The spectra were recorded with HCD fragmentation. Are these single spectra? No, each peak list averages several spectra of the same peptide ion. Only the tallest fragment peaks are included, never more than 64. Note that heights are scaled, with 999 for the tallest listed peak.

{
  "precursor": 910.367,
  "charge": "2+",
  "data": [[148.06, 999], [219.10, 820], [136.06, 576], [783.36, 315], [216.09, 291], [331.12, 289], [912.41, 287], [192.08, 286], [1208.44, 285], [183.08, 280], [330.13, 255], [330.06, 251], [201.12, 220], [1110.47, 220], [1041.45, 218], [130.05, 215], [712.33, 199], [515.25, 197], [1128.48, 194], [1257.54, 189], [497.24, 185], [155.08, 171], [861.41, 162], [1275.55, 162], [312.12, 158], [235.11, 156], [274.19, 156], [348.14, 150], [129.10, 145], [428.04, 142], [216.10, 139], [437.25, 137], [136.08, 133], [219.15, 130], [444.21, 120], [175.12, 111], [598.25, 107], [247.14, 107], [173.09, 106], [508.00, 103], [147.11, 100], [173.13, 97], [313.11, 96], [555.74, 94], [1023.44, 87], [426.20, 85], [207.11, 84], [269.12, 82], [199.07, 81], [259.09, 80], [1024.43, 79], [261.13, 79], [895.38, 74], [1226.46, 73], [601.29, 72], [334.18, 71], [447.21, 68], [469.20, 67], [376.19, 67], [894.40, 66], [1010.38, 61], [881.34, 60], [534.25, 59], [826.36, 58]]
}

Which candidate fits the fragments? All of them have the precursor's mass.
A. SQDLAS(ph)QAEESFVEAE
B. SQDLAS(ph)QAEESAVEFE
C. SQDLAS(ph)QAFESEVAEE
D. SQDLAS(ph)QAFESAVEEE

A, namely SQDLAS(ph)QAEESFVEAE. How many b and y ions match? 11 for A, 8 for B, 8 for C and 6 for D.

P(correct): 99%
Peak labels: 148.06 y_1 | 219.10 y_2 | 783.36 b_8-98 | 331.12 b_3 | 912.41 b_9-98 | 1208.44 b_11-18 | 330.13 y_3-18 | 1041.45 b_10-98 | 130.05 y_1-18 | 712.33 b_7-98 | 515.25 b_5 | 1128.48 b_11-98 | 497.24 b_5-18 | 1275.55 b_12-98 | 235.11 int. SF | 348.14 y_3 | 216.10 b_2 | 219.15 int. FV-28 | 444.21 b_4 | 247.14 int. FV | 313.11 b_3-18 | 426.20 b_4-18 | 207.11 int. SF-28 | 199.07 b_2-17 | 259.09 int. EE | 1226.46 b_11 | 334.18 int. SFV | 447.21 y_4 | 376.19 int. FVE | 1010.38 b_9 | 881.34 b_8